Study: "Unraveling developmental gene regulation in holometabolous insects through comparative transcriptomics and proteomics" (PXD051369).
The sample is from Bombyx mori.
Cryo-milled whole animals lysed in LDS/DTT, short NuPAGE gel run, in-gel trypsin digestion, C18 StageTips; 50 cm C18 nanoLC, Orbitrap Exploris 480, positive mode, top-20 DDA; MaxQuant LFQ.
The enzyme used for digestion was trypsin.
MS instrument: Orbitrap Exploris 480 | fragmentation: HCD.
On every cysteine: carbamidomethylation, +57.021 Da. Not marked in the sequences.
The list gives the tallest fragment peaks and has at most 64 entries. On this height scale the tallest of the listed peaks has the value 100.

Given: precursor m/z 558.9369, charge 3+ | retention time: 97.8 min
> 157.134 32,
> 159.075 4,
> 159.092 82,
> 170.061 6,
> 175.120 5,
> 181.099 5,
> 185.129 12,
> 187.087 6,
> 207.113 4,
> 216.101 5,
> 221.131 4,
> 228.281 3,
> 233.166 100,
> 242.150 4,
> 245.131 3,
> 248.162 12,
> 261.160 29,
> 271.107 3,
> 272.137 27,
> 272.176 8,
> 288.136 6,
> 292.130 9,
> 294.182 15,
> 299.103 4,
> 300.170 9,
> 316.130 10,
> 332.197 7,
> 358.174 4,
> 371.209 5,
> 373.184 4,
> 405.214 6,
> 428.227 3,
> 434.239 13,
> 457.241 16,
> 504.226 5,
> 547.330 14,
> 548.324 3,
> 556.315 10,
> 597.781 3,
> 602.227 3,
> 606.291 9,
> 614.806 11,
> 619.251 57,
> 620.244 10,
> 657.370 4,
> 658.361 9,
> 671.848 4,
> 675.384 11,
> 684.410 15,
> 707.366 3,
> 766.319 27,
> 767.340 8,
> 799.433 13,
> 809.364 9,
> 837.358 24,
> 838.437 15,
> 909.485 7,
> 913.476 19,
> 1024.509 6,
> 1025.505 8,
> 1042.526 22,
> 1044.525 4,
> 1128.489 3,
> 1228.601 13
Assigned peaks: y2 248.162; y3 434.239; y4 547.330; y5 675.384; y6 838.437; y7 909.485; b2 272.137; b3 373.184; b4 504.226; b5 619.251; b6 766.319; b7 837.358; b9 1128.489; y5-H2O 657.370; y5-NH3 658.361; b5-NH3 602.227; a7 809.364; int YQL 405.214; int QLW 428.227; Imm-W 159.092
Putative peptide: RN(+0.98)TMDFAYQLWTK - near certain
Mods: deamidation on N2 | Monoisotopic mass: 1673.7872 Da | Backbone bonds with an ion: 10 of 12 | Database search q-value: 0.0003 | Residues whose order the peaks leave open: R1-N2, T12-K13